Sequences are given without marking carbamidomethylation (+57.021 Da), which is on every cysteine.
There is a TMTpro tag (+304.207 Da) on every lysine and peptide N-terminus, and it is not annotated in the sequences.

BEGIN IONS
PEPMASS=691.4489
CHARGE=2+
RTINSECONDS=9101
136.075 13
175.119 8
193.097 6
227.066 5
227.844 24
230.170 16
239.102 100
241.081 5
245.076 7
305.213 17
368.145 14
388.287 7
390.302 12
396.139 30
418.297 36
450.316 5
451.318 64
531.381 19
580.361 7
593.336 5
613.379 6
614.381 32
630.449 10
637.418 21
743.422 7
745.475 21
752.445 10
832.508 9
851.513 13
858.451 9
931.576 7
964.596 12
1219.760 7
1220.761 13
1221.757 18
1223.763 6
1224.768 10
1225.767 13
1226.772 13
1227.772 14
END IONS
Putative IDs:
  LIVDSVK 0.99
PTMs: only the fixed ones
Calculated monoisotopic mass: 1380.8837 Da
Precursor mass error: -0.4 ppm
Intensity explained: 39%
Cleavages seen: 6 of 6
Protein match: Double-strand-break repair protein rad21 homolog (RAD21, O60216)
Residues: 324-330
Organism: Homo sapiens
Residues the ladder does not order: none
Assigned peaks: 451.32 -> y1, 637.42 -> y3, 752.45 -> y4, 851.51 -> y5, 964.60 -> y6, 418.30 -> b1, 531.38 -> b2, 630.45 -> b3, 745.48 -> b4, 832.51 -> b5, 931.58 -> b6, 390.30 -> a1, 305.21 -> cleaved tag

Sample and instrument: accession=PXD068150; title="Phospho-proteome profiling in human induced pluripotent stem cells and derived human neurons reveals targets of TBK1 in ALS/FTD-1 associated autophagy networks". The sample was sourced from Homo sapiens. Cell pellets lysed in guanidine HCl, reduced, alkylated, LysC/trypsin digested, TMTpro 18-plex labelled and pooled; TiO2 phosphopeptide enrichment with flow-through kept; high-pH reversed-phase fractionation; Orbitrap LC-MS/MS with HCD MS2. The sample was digested using trypsin. For these spectra the fragmentation method was HCD.